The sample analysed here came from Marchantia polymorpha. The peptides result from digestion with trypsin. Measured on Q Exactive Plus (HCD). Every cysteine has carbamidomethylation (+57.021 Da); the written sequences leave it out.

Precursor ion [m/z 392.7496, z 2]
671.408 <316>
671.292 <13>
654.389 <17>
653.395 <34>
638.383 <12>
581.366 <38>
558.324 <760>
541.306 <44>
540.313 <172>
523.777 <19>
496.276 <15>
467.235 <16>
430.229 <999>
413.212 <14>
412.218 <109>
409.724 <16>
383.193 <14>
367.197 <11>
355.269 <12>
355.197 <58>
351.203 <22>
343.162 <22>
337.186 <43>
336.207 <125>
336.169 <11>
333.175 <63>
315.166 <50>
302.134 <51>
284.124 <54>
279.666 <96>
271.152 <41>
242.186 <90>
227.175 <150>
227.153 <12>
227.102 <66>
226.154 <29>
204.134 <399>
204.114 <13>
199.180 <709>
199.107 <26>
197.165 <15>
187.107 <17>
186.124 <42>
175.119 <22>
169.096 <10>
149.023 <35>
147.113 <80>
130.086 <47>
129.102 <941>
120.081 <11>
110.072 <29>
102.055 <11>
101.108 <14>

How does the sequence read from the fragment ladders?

The precursor is at m/z 392.7496, its charge is 2+, and its neutral mass is 783.485 Da.

y series | from C-terminus | start H2O + H+ (19.018):
y1 147.113: +128.095 = K
y2 204.134: +57.021 = G
y3 333.175: +129.041 = E
y4 430.229: +97.054 = P
y5 558.324: +128.095 = K
y6 671.408: +113.084 = L/I
Intact peptide (MH+) less the final y ion: 113.08 = L/I

The b ladder begins at 1.007 (a proton) and is read from the N-terminus:
b2 227.175: +226.168 = a mass that would fit L/I + L/I
b3 355.269: +128.094 = K
b5 581.366: +226.097 = a gap that may be E + P (this step gives no order)
b6 638.383: +57.017 = G
Going from the last b ion to the whole peptide (MH+ minus water): 128.10 = K

The matched sequence, LLKPEGK, has a theoretical mass of 783.485 Da. Caveat: nothing in these steps tells L from I.

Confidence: 0.99
Matched peaks: imm K at 101.108; imm E at 102.055; y1-H2O at 129.102; y1-NH3 at 130.086; y1 at 147.113; y2-H2O at 186.124; y2-NH3 at 187.107; int. PE-CO at 199.107; a2 at 199.180; y2 at 204.134; int. KP at 226.154; int. PE at 227.102; b2 at 227.175; int. LK at 242.186; y5-NH3^2 at 271.152; y5^2 at 279.666; int. PEG at 284.124; y3-H2O at 315.166; y3 at 333.175; y6^2 at 336.207; int. KPE-H2O at 337.186; int. KPE at 355.197; b3 at 355.269; y4-H2O at 412.218; y4 at 430.229; y5-H2O at 540.313; y5 at 558.324; b5 at 581.366; b6 at 638.383; y6-H2O at 653.395; y6 at 671.408